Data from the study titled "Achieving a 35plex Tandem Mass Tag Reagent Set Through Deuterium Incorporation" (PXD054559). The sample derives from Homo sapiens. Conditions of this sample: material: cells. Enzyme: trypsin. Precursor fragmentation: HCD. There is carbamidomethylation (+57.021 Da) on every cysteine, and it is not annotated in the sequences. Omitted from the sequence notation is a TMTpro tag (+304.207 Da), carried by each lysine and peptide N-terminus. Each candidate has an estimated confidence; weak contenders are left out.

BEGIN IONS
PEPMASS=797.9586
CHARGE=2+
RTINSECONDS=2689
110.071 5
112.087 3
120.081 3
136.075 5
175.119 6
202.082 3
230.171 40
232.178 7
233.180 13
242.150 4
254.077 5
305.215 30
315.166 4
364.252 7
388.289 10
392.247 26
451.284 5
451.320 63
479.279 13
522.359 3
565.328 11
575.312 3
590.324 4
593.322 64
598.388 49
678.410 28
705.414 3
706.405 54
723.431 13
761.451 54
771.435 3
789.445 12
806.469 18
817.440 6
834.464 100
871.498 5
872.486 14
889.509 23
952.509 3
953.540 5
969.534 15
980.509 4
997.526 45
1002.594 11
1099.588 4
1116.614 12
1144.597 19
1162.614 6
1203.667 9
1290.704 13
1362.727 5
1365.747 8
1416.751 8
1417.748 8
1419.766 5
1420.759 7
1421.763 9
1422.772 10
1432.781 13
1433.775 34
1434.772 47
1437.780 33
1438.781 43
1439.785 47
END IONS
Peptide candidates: {"SSNLQYFK": 0.99}
Modifications: only the fixed ones | Molecular formula: C61[13C]14H117N13[15N]4O20 | Calculated mass: 1593.9012 Da | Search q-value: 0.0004 | Organism: Homo sapiens | Observed mass: 1593.903 Da
Marked peaks: 451.32 is y1+, 598.39 is y2+, 761.45 is y3+, 889.51 is y4+, 1002.59 is y5+, 1203.67 is y7+, 392.25 is b1+, 479.28 is b2+, 593.32 is b3+, 706.41 is b4+, 834.46 is b5+, 997.53 is b6+, 1144.60 is b7+, 871.50 is y4-H2O+, 872.49 is y4-NH3+, 575.31 is b3-H2O+, 817.44 is b5-NH3+, 980.51 is b6-NH3+, 364.25 is a1+, 451.28 is a2+, 565.33 is a3+, 678.41 is a4+, 806.47 is a5+, 969.53 is a6+, 789.45 is p-NH3++, 202.08 is int(SN), 242.15 is int(LQ), 315.17 is int(SNL), 120.08 is Imm-F, 136.08 is Imm-Y, 305.22 is intact tag